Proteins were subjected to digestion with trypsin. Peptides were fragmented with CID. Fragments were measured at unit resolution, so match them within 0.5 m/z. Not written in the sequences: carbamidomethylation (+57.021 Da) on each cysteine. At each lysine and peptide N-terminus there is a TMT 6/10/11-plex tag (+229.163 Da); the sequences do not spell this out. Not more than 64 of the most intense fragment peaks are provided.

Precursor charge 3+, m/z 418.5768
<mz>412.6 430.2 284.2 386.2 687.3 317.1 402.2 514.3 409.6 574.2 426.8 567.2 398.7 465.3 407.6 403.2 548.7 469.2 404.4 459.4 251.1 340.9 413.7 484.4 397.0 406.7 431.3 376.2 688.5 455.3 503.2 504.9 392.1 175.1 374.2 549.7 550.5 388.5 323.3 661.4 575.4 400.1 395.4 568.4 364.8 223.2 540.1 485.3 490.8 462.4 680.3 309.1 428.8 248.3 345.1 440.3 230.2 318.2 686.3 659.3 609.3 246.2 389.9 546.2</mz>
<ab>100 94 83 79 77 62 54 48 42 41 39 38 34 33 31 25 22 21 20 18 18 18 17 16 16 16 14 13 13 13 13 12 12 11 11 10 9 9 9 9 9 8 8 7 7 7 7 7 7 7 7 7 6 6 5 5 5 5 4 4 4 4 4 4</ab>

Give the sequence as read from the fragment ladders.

Taking the precursor at m/z 418.5768 with its charge of 3+, we get a neutral mass of 1252.709 Da.

y ions, from the C-terminus, starting at water plus a proton (19.018):
y1 175.1: +156.1 = R
y2 246.2: +71.1 = A
y3 317.1: +70.9 = A
y4 430.2: +113.1 = L/I
y5 567.2: +137.0 = H
y6 680.3: +113.1 = L/I
End of the y ladder to MH+: 573.4 = an unread stretch

b series read N-terminus first; origin at a proton (1.007):
b2 402.2: +401.2 = a gap consistent with A + T, or D + G, after taking off the terminal +229.16
b3 503.2: +101.0 = T
b4 574.2: +71.0 = A
b5 687.3: +113.1 = L/I

Together the steps give <gap 401.2>TALHLAAR, with each open stretch written as its mass. Mass does not tell L from I, so L stands for either.

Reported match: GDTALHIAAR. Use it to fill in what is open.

401.2 Da is (tmt)-GD, whose residues add up to 401.211.
Peptide mass: 1252.709 Da (calculated).

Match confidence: 99%
Ion assignments: 175.1 y1, 246.2 y2, 284.2 y5++, 317.1 y3, 340.9 y6++, 374.2 a2, 376.2 y7++, 402.2 b2, 426.8 y8++, 430.2 y4, 431.3 y4 13C, 469.2 b7++, 484.4 y9++, 503.2 b3, 504.9 b8++, 546.2 a4, 567.2 y5, 568.4 y5 13C, 574.2 b4, 575.4 b4 13C, 680.3 y6, 687.3 b5, 688.5 b5 13C